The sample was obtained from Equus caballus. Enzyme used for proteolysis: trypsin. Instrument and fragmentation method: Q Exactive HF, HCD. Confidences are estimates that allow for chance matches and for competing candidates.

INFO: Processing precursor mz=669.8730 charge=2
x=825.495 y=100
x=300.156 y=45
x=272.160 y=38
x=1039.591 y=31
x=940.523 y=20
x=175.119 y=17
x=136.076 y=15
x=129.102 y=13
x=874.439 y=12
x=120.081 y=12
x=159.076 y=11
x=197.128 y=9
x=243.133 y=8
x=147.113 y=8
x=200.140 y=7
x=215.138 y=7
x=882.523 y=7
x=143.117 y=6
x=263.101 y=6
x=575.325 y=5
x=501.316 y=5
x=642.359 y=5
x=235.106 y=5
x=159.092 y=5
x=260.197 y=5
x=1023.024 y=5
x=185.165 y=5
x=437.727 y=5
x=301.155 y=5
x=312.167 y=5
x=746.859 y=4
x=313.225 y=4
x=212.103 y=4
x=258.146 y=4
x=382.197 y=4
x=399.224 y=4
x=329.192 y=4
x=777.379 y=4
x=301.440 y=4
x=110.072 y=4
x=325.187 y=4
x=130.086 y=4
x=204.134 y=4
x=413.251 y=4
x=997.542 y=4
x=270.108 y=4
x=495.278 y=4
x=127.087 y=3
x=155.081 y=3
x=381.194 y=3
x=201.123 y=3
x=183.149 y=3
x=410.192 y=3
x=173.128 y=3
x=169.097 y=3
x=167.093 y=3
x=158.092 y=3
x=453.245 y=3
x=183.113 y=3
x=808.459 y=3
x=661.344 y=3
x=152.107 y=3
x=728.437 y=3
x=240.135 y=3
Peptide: LE(cam)VDPNIQVVR
Confidence: 0.45
Next best: (cam)-LEVDPNIQVVR (confidence 0.30)
The doubt is over which residue is modified.
Precursor neutral mass: 1337.731 Da
Fragment annotation, assuming the first: 825.50 y7, 300.16 b2, 272.16 a2, 1039.59 y9, 940.52 y8, 175.12 y1, 501.32 y4, 212.10 int. PN, 399.22 b3, 325.19 int. PNI, 413.25 y7++, 158.09 y1-NH3, 453.25 int. PNIQ, 728.44 y6